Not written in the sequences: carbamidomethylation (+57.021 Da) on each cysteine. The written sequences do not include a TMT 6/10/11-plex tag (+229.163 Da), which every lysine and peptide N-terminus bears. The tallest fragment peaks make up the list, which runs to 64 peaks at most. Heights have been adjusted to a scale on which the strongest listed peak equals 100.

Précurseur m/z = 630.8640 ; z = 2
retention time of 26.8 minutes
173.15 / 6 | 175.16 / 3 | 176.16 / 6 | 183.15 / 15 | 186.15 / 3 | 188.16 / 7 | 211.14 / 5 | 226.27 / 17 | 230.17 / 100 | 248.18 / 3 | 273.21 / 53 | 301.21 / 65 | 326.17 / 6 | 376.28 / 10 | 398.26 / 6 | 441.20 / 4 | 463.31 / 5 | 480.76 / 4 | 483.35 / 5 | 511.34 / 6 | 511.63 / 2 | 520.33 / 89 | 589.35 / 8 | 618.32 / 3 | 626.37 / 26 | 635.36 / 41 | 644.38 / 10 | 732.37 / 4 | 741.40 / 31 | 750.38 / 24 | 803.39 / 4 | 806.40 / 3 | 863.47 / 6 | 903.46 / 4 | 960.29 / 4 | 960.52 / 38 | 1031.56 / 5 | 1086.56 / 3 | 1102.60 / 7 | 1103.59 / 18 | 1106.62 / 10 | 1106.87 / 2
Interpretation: APIDN[Deamidated]GSK
Certainty: 99%
Could also be: -
Theoretical neutral mass: 1259.7127 Da; Mass error: +0.6 ppm; Share of listed intensity explained: 81%; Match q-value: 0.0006; Protein: Fibronectin type III domain-containing protein 3B (FNDC3B, Q53EP0); Species: Homo sapiens
Fragment ions: 183.15 [int(PI-CO)]; 211.14 [int(PI)]; 230.17 [whole tag]; 273.21 [a1+]; 301.21 [b1+]; 326.17 [int(PID)]; 376.28 [y1+]; 398.26 [b2+]; 441.20 [int(PIDN[Deamidated])]; 463.31 [y2+]; 480.76 [y7++]; 483.35 [a3+]; 511.34 [b3+]; 520.33 [y3+]; 626.37 [b4+]; 635.36 [y4+]; 732.37 [y5-H2O+]; 741.40 [b5+]; 750.38 [y5+]; 863.47 [y6+]; 960.52 [y7+]

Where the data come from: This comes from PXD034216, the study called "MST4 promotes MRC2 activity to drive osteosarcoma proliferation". Biological source: Homo sapiens. The sample: strain: SaOS-2; material: osteosarcoma cells; tmt mix: MST4 overexpression and empty vector control, three replicates each. The peptides result from digestion with trypsin. Mass spectrometer: Orbitrap Fusion. Fragmentation method: HCD.